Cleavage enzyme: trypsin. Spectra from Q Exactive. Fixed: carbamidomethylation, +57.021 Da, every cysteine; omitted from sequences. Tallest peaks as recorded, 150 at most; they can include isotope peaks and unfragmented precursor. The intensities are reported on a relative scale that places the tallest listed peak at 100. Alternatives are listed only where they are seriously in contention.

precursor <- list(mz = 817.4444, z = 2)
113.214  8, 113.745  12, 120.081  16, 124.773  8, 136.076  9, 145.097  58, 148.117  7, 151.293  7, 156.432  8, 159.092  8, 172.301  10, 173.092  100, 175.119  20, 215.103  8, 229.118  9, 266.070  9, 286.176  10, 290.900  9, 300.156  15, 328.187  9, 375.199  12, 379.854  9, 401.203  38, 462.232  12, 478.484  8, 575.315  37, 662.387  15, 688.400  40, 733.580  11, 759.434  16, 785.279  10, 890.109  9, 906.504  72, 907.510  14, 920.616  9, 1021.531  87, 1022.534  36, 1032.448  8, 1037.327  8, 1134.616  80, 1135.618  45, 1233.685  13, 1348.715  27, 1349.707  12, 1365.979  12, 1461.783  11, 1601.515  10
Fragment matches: 175.119 y1 +R, 375.199 y3 +AE, 462.232 y4 +S, 575.315 y5 +L, 688.400 y6 +L, 759.434 y7 +A, 906.504 y8 +F, 1021.531 y9 +D, 1134.616 y10 +L, 1233.685 y11 +V, 1348.715 y12 +D, 1461.783 y13 +L, 173.092 b2 +TA, 286.176 b3 +L, 401.203 b4 +D, 145.097 a2, 215.103 internal DV, 229.118 internal LD, 300.156 internal ALD, 328.187 internal LDV, 120.081 immonium F, 907.510 y8 isotope, 1022.534 y9 isotope, 1135.618 y10 isotope, 1349.707 y12 isotope
Best match: TALDVLDFALLSAER - confident
Calculated mass: 1632.8723 Da
Precursor mass error: +1.2 ppm
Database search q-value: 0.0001
Measured neutral mass: 1632.874 Da
Residues whose order the peaks leave open: T1-A2, A13-E14